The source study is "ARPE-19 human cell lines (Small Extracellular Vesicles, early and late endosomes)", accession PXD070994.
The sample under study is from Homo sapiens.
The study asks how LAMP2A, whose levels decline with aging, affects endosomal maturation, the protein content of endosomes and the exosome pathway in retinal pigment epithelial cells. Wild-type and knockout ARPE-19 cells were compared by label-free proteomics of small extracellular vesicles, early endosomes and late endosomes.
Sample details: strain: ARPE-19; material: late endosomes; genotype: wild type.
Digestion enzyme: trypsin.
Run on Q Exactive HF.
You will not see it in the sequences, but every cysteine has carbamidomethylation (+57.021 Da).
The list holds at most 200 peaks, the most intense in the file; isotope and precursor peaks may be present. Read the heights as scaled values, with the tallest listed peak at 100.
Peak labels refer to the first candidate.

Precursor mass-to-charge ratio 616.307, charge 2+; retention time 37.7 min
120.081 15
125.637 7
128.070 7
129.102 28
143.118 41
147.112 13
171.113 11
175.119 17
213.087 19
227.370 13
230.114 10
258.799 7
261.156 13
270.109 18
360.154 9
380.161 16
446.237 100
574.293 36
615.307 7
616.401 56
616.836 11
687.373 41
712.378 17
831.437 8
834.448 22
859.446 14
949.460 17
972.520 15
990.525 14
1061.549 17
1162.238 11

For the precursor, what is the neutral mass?
Mass (neutral) 1230.599 Da, computed as (m/z − 1.00728) × 2.

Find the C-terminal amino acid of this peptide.
Arginine [R].

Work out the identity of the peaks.
446.237	y4
687.373	y6
574.293	y5
834.448	y7
213.087	PD internal
270.109	GPD internal
949.460	y8
175.119	y1
380.161	b5-H2O
120.081	imm F
360.154	PDF internal

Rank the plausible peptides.
* AGGPDFLQPSSR 0.99

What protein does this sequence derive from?
Golgi-associated kinase 1B (GASK1B, Q6UWH4), residues 190 to 201.

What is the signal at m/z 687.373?
You are looking at y6 at m/z 687.373, which corresponds to the last 6 residues (LQPSSR), charge 1+.

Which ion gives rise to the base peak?
m/z: 446.237 | Ion: y4 | Description: the last 4 residues (PSSR), charge 1+

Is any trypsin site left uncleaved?
None.